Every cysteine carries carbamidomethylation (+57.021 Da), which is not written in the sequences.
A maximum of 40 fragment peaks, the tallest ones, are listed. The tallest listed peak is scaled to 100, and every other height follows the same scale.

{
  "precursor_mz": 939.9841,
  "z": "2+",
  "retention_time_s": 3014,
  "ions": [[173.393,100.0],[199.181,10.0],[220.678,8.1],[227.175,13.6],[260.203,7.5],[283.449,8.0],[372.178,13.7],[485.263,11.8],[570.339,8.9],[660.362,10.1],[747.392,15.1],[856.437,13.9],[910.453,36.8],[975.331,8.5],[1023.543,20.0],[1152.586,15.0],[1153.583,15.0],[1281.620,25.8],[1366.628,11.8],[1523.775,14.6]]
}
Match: LLEELEEIYSDLDGLK (0.99)
Modified residues: none
Formula: C84H135N17O31
Monoisotopic mass: 1877.9510 Da
Intensity explained: 61%
Bond coverage: 10 of 15
Measured neutral mass: 1877.954 Da
Peak labels: {"910.453": "y8", "1281.620": "y11", "1023.543": "y9", "747.392": "y7", "1153.583": "y10 M+1", "1152.586": "y10", "1523.775": "y13", "856.437": "b7", "372.178": "int(LEE)", "227.175": "b2", "485.263": "b4", "660.362": "y6", "199.181": "a2", "260.203": "y2"}

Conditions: Source organism: Ferrimicrobium acidiphilum DSM 19497. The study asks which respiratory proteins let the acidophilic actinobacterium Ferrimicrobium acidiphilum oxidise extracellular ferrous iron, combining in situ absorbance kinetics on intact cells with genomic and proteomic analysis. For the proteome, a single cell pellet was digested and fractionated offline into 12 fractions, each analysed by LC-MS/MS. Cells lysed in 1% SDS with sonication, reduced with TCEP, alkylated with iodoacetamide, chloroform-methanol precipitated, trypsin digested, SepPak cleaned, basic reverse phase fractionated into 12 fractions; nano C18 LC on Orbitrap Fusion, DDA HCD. Conditions of this sample: run type: fraction series; strain: DSM 19497; material: cells; fraction: basic reverse phase fraction 10. Protein digestion was performed with trypsin. The spectra come from Orbitrap Fusion, and fragmentation was by HCD.